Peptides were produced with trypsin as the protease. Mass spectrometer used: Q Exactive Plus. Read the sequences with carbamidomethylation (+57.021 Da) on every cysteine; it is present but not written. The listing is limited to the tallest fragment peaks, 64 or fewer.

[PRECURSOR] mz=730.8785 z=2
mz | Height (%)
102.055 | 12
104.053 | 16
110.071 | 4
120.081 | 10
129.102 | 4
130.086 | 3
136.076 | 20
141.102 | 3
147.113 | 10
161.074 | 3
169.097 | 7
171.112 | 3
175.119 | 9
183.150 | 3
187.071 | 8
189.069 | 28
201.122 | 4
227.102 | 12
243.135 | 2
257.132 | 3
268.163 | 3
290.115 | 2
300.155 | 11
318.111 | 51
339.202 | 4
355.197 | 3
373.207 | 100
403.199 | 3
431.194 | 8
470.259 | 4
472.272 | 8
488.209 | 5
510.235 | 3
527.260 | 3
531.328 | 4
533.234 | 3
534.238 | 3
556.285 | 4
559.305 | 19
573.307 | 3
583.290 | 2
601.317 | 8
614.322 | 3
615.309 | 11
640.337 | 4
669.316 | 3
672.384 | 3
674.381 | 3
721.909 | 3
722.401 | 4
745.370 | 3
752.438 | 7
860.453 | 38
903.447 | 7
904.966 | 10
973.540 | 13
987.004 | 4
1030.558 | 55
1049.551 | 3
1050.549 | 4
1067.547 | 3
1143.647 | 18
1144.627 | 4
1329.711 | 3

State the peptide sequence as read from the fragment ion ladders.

The 2+ precursor ion, m/z 730.8785, has neutral mass 1459.742 Da.

The y ladder begins at 19.018 (water plus a proton) and is read from the C-terminus:
y1 147.113: +128.095 = K
y3 373.207: +226.094 = maybe E + P; order not shown
y4 472.272: +99.065 = V
y5 559.305: +87.033 = S
y6 672.384: +113.079 = L/I
y8 860.453: +188.069 = maybe G + M, or S + T; order not shown
y9 973.540: +113.087 = L/I
y10 1030.558: +57.018 = G
y11 1143.647: +113.089 = L/I
y? 1329.711: +186.064 = maybe W, or A + D, or E + G; order not shown
Last y ion to MH+: 131.04 = M

Here is the b series, read from the N-terminus and starting from a proton (1.007):
b2 189.069: +188.062 = maybe G + M, or S + T; order not shown
b3 318.111: +129.042 = E
b4 431.194: +113.083 = L/I
b5 488.209: +57.015 = G

Across the two ladders, b 189.069 to the complement of y 1329.711: 57.02 = G

From these steps alone: MGELGL[188.069]LSV[226.094]K. Mass does not tell L from I, so L stands for either.

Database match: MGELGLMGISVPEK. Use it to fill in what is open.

Gap 188.069 -> MG (188.062)
Gap 226.094 -> PE (226.095)
Calculated mass 1459.741 Da; observed 1459.742 Da.

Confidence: 99%
Peak identities: y1 (147.113), y3 (373.207), y4 (472.272), y5 (559.305), y6 (672.384), y8 (860.453), y9 (973.540), y10 (1030.558), y11 (1143.647), y13 (1329.711), b2 (189.069), b3 (318.111), b4 (431.194), b5 (488.209), y1-H2O (129.102), y1-NH3 (130.086), y3-H2O (355.197), b6-H2O (583.290), a2 (161.074), a3 (290.115), a4 (403.199), LG internal (171.112), GE internal (187.071), IS internal (201.122), PE internal (227.102), EL internal (243.135), GEL internal (300.155), E immonium (102.055), M immonium (104.053)